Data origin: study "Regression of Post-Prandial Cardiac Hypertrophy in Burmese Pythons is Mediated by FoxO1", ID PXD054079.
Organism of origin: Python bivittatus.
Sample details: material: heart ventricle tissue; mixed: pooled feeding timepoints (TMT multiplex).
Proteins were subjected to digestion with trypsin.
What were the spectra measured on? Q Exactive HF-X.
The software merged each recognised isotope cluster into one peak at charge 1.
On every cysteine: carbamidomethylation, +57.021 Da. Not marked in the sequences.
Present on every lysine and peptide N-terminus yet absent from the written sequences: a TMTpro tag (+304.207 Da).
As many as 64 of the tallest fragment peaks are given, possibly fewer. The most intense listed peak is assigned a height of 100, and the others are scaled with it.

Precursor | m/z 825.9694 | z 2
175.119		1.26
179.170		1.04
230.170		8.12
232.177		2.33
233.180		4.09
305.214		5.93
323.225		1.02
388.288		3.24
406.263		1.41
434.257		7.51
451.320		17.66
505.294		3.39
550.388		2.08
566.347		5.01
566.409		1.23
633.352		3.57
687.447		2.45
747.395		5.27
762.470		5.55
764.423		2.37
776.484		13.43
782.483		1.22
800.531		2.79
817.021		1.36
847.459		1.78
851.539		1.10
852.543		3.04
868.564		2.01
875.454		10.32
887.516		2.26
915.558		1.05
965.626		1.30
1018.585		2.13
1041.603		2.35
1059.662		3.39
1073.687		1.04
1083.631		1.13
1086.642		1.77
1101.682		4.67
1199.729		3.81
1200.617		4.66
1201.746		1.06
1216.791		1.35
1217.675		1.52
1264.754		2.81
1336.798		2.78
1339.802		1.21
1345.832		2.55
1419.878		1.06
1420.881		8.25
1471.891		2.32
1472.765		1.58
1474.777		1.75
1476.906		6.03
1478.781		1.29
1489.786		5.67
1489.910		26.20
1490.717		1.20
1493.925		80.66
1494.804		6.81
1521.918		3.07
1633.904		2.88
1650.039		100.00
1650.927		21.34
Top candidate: EAQNQPIDK, very high
PTMs: only the fixed ones; Elemental formula: C59[13C]14H121N15[15N]4O23; Calculated monoisotopic mass: 1649.9234 Da; Share of listed intensity explained: 25%; Protein's organism: Python bivittatus; Measured neutral mass: 1649.924 Da
Fragment matches: y1 = 451.320, y2 = 566.347, y4 = 776.484, y6 = 1018.585, y8 = 1217.675, b1 = 434.257, b2 = 505.294, b3 = 633.352, b4 = 747.395, b5 = 875.454, b8 = 1200.617, y5-NH3 = 887.516, a1 = 406.263, a5 = 847.459, parent = 1650.927, cleaved tag = 305.214